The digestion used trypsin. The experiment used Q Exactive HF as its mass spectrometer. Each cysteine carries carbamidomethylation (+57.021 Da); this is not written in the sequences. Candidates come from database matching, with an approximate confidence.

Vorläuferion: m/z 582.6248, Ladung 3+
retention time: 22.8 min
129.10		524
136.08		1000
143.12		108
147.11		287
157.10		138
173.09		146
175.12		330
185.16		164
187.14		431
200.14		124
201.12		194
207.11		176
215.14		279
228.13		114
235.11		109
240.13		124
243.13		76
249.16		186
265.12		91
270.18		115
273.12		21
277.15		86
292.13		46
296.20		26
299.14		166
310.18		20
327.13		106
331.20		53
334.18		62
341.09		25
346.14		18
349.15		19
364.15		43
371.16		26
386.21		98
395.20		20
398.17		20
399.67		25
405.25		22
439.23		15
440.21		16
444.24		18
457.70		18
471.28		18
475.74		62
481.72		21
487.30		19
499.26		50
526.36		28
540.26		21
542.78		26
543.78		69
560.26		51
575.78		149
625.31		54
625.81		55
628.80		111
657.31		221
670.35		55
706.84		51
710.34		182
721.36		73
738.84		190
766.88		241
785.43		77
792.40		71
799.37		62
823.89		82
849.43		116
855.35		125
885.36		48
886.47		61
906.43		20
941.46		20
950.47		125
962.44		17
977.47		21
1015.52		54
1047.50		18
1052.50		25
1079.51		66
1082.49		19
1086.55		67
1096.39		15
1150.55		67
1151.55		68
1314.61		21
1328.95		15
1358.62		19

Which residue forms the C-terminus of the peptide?
Lysine (K).

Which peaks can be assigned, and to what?
147.11 = y1 +K, 331.20 = y3 +PS, 487.30 = y4 +R, 721.36 = y6 +SM[+15.9949], 792.40 = y7 +A, 849.43 = y8 +G, 950.47 = y9 +T, 475.74 = y9^2, 1079.51 = y10 +E, 540.26 = y10^2, 1150.55 = y11 +A, 575.78 = y11^2, 657.31 = y12^2 +Y, 738.84 = y13^2 +Y, 823.89 = y15^2 +GL, 157.10 = b2 +VG, 270.18 = b3 +L, 785.43 = y8-CH4SO, 886.47 = y9-CH4SO, 1015.52 = y10-CH4SO, 1086.55 = y11-CH4SO, 543.78 = y11-CH4SO^2, 625.31 = y12-CH4SO^2, 706.84 = y13-CH4SO^2, 129.10 = a2, 334.18 = GLY internal, 346.14 = YAE-H2O internal, 364.15 = YAE internal, 398.17 = YYA internal, 136.08 = Imm-Y, 625.81 = y12-CH4SO^2 iso1, 1151.55 = y11 iso1

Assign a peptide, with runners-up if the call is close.
1. VGLYYAETGASM[+15.9949]RPSK (very strong)

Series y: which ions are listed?
y1, y3, y4, y6, y7, y8, y9, y10, y11, y12, y13 and y15.

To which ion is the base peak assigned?
Peak at m/z 136.08, assigned Imm-Y: the immonium ion of tyrosine.